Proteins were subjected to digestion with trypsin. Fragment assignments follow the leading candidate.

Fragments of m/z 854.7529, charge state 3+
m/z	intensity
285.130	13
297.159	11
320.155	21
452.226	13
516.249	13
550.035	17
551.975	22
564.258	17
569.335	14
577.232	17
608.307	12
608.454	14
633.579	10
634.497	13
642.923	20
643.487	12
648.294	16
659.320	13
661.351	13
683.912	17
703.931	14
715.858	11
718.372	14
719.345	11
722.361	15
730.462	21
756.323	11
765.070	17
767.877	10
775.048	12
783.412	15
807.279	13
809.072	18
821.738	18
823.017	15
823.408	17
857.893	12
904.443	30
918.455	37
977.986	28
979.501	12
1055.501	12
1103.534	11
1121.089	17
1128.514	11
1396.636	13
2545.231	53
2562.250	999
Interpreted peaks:
parent 2562.250
y8 918.455
y16^2 904.443
y17^2 977.986
b3-NH3 320.155
b10^2 564.258
b12^2 648.294
y13^2 718.372
y6 661.351
y21^3 775.048
y9 1055.501
b6 608.307
First choice: [Gln->pyro-Glu]-QKPDGVFQEDAPVIHQEMIGGQR
Confidence: 0.90
Alternatives: none
Molecular formula: C111H172N32O36S
Precursor mass error: +1.4 ppm
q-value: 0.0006
Precursor neutral mass: 2561.237 Da